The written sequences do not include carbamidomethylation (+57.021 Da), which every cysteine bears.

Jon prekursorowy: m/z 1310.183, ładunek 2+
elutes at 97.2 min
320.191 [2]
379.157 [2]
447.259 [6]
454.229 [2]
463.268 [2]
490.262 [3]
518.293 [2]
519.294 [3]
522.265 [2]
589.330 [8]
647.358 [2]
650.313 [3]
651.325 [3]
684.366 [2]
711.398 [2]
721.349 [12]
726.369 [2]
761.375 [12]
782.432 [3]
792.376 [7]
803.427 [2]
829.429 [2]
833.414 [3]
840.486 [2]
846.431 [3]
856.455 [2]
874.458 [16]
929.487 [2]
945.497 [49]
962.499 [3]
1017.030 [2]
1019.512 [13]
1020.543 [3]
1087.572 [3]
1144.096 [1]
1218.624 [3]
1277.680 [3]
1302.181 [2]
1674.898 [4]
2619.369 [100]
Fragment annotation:
y5: 650.313
y6 +A: 721.349
y7 +A: 792.376
y9 +GL: 962.499
y10 +G: 1019.512
b4: 447.259
b5 +A: 518.293
b6 +A: 589.330
b8 +GD: 761.375
b9 +L: 874.458
b10 +A: 945.497
y16-NH3^2+: 829.429
b9-H2O: 856.455
a3: 320.191
prec: 2619.369
Possible sequences:
- LAYVAAGDLAPINAFIGGLAAQEVM(+15.99)K [highly likely]
Modified residues: oxidation on M25
Elemental formula: C119H191N29O35S
Theoretical neutral mass: 2618.3778 Da
Share of listed intensity explained: 80%
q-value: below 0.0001
Source protein: Ubiquitin-like modifier-activating enzyme 1 (UBA1, A3KMV5)
Residues: 386-411
Residues the ladder does not order: L1-V4, G7-D8, P11-I16, G18-L19, Q22-K26

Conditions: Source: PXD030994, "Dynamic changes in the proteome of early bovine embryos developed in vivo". Source species: Bos taurus. Sample conditions: strain: Holstein (donor dams); material: pooled embryos; setting: developed in vivo; time: blastocyst. Digestion: trypsin. The mass spectrometer used for acquisition was timsTOF Pro.